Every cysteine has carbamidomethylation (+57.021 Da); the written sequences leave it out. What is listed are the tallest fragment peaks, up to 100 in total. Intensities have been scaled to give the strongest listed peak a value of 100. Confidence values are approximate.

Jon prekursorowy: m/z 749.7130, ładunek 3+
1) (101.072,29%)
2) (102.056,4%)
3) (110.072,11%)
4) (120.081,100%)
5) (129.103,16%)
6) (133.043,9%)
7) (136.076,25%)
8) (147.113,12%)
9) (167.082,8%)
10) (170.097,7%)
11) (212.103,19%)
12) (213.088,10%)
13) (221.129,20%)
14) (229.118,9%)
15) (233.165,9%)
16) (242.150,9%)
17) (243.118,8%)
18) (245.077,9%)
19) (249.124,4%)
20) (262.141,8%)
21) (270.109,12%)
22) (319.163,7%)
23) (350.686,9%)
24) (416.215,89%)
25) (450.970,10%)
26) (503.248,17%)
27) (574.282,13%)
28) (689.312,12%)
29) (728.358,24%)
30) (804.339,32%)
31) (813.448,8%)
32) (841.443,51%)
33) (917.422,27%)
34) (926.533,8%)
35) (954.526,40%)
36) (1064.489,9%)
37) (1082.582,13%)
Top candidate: DEVREVLLQTFLDDASPGDK, probability 99%
Modifications: none | Molecular formula: C97H155N25O36 | Share of listed intensity explained: 82% | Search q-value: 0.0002 | Protein match: Apolipoprotein B (APOB, A0A3Q2HRX3) | Position in protein: 533-552 | Order not fixed by the main ion series: D1-E2, V3-V6
Explained peaks:
* 147.113 = y1
* 262.141 = y2
* 319.163 = y3
* 416.215 = y4
* 503.248 = y5
* 574.282 = y6
* 689.312 = y7
* 804.339 = y8
* 917.422 = y9
* 1064.489 = y10
* 245.077 = b2
* 728.358 = b6
* 841.443 = b7
* 954.526 = b8
* 1082.582 = b9
* 129.103 = y1-H2O
* 813.448 = a7
* 926.533 = a8
* 221.129 = int. TF-CO
* 229.118 = int. EV
* 242.150 = int. LQ
* 249.124 = int. TF
* 270.109 = int. PGD
* 101.072 = Imm-Q
* 102.056 = Imm-E
* 120.081 = Imm-F

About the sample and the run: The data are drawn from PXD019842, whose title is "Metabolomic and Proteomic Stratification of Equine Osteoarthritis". This one is from Equus caballus. Synovial fluid from horses with varying osteoarthritis severity was analysed by label-free proteomics, both native and after ProteoMiner depletion. The study aims to find protein markers that stratify osteoarthritis severity. Synovial fluid treated with hyaluronidase and filtered; native or ProteoMiner-depleted; trypsin (plus Lys-C for depleted) digestion; nanoLC Q Exactive, 60, 90 or 120 min gradients. Conditions of this sample: material: synovial fluid; extract: ProteoMiner depleted. Digestion enzyme: trypsin. Acquired on Q Exactive.